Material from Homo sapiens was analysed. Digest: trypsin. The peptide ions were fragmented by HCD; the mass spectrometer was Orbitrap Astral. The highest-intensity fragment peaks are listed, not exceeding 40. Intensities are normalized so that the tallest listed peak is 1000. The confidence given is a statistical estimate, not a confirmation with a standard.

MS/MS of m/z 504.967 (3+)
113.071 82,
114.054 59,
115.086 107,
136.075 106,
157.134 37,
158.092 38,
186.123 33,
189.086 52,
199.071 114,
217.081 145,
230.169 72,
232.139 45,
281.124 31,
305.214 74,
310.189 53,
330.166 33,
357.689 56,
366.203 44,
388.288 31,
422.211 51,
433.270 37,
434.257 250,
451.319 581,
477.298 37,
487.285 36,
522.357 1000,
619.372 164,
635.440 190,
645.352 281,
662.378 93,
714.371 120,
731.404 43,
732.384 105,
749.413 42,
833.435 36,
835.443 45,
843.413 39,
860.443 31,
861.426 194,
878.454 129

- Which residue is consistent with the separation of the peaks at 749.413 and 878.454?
  The step is 129.041; glutamate (E) has residue mass 129.043 and matches it.

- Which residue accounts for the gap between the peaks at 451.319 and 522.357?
  Spacing 71.038 -> alanine (A), residue mass 71.037.

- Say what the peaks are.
  189.086 is int. SE-CO, 199.071 is int. SE-H2O, 217.081 is int. SE, 305.214 is intact tag, 330.166 is int. SEL, 366.203 is b4-H2O++, 434.257 is b1, 451.319 is y1, 477.298 is a2, 487.285 is b2-H2O, 522.357 is y2, 635.440 is y3, 645.352 is b3-NH3, 662.378 is b3, 731.404 is b4-H2O, 732.384 is b4-NH3, 749.413 is b4, 860.443 is b5-H2O, 861.426 is b5-NH3, 878.454 is b5

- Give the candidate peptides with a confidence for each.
  (+304.21)-EAR(+0.98)SELAK(+304.21), probability 90%

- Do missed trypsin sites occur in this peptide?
  No site was missed.

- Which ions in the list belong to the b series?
  b1, b3, b4 and b5.

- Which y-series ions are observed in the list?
  y1, y2 and y3.

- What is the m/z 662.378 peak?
  m/z 662.378, ion b3, the first 3 residues (EAR), charge 1+.